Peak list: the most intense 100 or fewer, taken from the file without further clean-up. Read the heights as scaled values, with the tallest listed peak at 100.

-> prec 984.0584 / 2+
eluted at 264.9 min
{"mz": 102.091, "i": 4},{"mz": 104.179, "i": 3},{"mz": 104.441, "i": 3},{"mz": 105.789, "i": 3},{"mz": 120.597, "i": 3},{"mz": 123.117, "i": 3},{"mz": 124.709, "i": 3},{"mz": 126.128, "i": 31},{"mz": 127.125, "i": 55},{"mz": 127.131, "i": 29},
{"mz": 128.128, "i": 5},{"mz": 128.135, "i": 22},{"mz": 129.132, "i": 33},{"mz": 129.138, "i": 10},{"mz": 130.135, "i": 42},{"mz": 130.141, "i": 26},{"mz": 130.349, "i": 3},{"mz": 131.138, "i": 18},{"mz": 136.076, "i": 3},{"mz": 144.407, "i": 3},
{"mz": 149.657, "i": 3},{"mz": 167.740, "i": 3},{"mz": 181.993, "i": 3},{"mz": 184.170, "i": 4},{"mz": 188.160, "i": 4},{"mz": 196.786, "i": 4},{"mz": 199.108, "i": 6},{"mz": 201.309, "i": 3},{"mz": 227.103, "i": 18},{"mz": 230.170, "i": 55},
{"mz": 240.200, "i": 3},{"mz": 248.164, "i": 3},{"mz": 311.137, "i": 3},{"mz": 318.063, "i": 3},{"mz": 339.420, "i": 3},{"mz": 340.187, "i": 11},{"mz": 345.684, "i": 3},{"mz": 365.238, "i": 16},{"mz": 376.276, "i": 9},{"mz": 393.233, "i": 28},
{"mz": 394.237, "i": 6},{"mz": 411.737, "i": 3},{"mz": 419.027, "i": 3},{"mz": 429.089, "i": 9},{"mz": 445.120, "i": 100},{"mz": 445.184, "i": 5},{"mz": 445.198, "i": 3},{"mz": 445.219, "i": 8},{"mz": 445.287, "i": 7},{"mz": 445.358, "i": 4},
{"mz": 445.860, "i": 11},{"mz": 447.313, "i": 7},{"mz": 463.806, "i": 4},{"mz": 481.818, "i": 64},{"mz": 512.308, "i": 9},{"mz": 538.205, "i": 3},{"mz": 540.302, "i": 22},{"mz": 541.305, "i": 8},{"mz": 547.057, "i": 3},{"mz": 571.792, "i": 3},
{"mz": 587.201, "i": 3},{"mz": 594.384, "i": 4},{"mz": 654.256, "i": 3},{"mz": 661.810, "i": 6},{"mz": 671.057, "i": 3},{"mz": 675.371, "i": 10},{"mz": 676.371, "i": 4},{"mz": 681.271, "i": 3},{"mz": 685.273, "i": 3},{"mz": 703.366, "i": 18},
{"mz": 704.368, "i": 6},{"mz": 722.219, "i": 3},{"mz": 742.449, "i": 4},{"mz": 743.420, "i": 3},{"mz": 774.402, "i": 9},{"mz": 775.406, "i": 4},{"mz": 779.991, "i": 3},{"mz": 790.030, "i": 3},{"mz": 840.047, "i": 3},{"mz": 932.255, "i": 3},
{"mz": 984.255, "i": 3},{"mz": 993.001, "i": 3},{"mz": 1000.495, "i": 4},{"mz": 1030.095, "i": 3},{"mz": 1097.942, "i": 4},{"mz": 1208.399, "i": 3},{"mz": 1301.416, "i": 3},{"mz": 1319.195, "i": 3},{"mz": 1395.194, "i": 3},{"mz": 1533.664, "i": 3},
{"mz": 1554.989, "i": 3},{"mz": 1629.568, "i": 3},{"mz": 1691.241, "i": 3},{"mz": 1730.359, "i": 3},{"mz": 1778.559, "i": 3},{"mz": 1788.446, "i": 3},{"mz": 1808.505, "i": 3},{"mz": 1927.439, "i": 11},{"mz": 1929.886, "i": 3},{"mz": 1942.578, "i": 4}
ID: [TMT6plex]-YFYAPELLFFAK[TMT6plex]
Estimated confidence: 0.99
Mods: a TMT 6/10/11-plex tag on the N-terminus and a TMT 6/10/11-plex tag on K12; Error: +0.6 ppm; Explained intensity: 54%; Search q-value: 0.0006; Protein's organism: Homo sapiens; Precursor neutral mass: 1966.102 Da; Specificity: one end was not made by the enzyme; Residues the ladder does not order: P5-E6, L7-F9
Labelled peaks:
m/z 230.170: cleaved tag
m/z 127.125: tag reporter
m/z 130.135: tag reporter
m/z 129.132: tag reporter
m/z 126.128: tag reporter
m/z 127.131: tag reporter
m/z 393.233: b1
m/z 130.141: tag reporter
m/z 540.302: b2
m/z 128.135: tag reporter
m/z 131.138: tag reporter
m/z 703.366: b3
m/z 365.238: a1
m/z 340.187: internal PEL
m/z 675.371: a3
m/z 129.138: tag reporter
m/z 376.276: y1
m/z 774.402: b4
m/z 512.308: a2
m/z 541.305: b2 isotope
m/z 447.313: y2
m/z 394.237: b1 isotope
m/z 704.368: b3 isotope
m/z 128.128: tag reporter
m/z 594.384: y3
m/z 1000.495: b6
m/z 676.371: a3 isotope
m/z 775.406: b4 isotope
m/z 136.076: imm Y

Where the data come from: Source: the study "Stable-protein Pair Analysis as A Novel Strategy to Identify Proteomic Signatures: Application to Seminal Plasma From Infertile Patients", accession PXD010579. Derived from Homo sapiens. The sample: material: seminal plasma. The digestion used trypsin. Tandem mass spectra were obtained on LTQ Orbitrap Velos by means of HCD fragmentation.